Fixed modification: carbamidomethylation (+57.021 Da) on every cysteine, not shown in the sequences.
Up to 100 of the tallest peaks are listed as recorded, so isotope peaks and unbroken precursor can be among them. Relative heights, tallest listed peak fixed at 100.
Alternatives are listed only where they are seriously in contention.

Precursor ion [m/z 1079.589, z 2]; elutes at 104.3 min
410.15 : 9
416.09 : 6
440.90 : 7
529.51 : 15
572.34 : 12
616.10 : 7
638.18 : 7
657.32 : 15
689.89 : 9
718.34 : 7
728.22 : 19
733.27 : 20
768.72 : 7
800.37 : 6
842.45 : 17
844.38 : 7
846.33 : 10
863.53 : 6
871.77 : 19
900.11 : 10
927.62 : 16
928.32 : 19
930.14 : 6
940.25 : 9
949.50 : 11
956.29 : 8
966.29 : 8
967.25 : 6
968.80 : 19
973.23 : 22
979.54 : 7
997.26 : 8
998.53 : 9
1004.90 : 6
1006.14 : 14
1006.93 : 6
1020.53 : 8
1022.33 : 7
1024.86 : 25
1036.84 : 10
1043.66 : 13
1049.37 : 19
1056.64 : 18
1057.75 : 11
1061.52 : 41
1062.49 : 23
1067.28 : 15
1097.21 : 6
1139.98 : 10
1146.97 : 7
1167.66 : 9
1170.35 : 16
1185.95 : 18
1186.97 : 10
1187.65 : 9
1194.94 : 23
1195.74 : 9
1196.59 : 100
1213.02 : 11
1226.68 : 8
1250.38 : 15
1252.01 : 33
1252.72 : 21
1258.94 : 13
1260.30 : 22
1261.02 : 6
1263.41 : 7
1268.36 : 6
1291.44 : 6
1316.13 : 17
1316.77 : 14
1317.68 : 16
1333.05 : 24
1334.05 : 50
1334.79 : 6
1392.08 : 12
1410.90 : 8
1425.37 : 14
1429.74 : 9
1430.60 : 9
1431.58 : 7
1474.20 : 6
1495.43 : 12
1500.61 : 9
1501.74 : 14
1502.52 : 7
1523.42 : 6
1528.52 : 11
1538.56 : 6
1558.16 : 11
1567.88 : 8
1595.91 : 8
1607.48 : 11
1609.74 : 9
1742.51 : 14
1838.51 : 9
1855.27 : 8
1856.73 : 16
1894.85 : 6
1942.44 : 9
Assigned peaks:
ion	m/z
y4	416.09
y5	529.51
y6	657.32
y7	728.22
y9	927.62
y10	1056.64
y12	1316.77
y13	1429.74
y14	1500.61
b8	842.45
b13	1430.60
b14	1501.74
y11-H2O	1167.66
b18-H2O	1894.85
y10 13C	1057.75
b13 13C	1431.58
Possible identities:
* ILLCTGAIMEEQAAQLLGVK	90%
Chemical formula: C94H164N24O29S2 | Matched intensity: 15% | Bonds covered: 9 of 19 | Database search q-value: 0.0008 | From protein: EEF1A lysine methyltransferase 1 (Eef1akmt1, Q9CY45) | Residues: 165-184 | Protein's organism: Mus musculus | Precursor neutral mass: 2157.163 Da | Residues the ladder does not order: I1-G6, M9-E10, Q12-A13, L17-K20

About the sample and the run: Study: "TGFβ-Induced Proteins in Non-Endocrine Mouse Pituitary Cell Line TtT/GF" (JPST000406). Sample from Mus musculus. TtT/GF cells SILAC-labelled (light Arg/Lys vs 13C6 Arg/Lys); vehicle (light) mixed with TGFβ or SB431542 (heavy) samples; proteins fractionated into about 24 fractions; LC-MS/MS on LTQ Orbitrap. Recorded for this sample: strain: TtT/GF; material: cultured cells; silac mix: vehicle (light) and SB431542 TGFβ receptor I inhibitor (heavy); fraction: fraction 4. The proteins had been digested by trypsin. Measured on LTQ Orbitrap. Fragments were measured at unit resolution, so match them within 0.5 m/z.